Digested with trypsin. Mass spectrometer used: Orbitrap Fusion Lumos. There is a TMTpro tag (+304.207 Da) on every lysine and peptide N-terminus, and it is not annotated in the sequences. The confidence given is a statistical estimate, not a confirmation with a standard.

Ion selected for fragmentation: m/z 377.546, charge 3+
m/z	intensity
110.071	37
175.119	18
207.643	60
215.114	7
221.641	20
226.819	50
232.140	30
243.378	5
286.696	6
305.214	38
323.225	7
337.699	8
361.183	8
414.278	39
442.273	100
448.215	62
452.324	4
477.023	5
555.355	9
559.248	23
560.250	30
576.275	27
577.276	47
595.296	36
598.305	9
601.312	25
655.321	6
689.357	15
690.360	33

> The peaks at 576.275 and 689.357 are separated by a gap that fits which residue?
Taking the difference yields 113.082, in agreement with leucine or isoleucine (L/I), residue mass 113.084.

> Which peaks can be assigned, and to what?
b1 at 442.273 | y4 at 448.215 | a1 at 414.278 | cleaved tag at 305.214 | H immonium at 110.071 | y2 at 232.140 | y5 at 576.275 | y5-NH3 at 559.248 | b1++ at 221.641 | y1 at 175.119 | y6 at 689.357 | b2 at 555.355 | y3 at 361.183 | y2-NH3 at 215.114

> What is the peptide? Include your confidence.
HLQSEGR
Match confidence: high, 99%

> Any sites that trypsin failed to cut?
No.

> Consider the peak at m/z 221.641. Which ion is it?
m/z 221.641 is labelled b1++, which refers to the first residue (H), charge 2+.

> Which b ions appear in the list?
b1 and b2.